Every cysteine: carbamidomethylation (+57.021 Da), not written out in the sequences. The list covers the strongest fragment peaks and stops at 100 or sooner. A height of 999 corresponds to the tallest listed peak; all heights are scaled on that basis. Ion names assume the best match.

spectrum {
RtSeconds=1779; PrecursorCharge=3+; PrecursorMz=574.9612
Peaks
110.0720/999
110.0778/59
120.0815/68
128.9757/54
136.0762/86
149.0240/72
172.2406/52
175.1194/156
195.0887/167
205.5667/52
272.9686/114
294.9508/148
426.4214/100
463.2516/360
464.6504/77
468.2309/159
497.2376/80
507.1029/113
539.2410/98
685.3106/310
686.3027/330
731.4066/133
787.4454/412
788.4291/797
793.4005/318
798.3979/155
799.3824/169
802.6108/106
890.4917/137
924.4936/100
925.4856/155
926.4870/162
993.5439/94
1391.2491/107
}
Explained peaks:
mz,ion
110.0720,immonium H
788.4291,y7
463.2516,y8(2+)
793.4005,y14(2+)
685.3106,b6
195.0887,b2
926.4870,y8 13C
468.2309,b8(2+)
175.1194,y1
798.3979,b7
925.4856,y8
731.4066,y6
539.2410,b5-H2O
120.0815,immonium F
Likeliest peptide: HGNTFQIHGVSLQQ[+0.9840]R
P(correct): 55%
Lower-ranked matches: HGNTFQIHGVSLQ[+0.9840]QR, probability 40%
Same sequence; the site is what is uncertain.
Protein: Protein mono-ADP-ribosyltransferase PARP11 (PARP11, Q9NR21)
Position in protein: 254-268
Neutral mass: 1721.862 Da

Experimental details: Sampled organism(s): Homo sapiens. Protease for the digest: trypsin. Fragmentation type: HCD.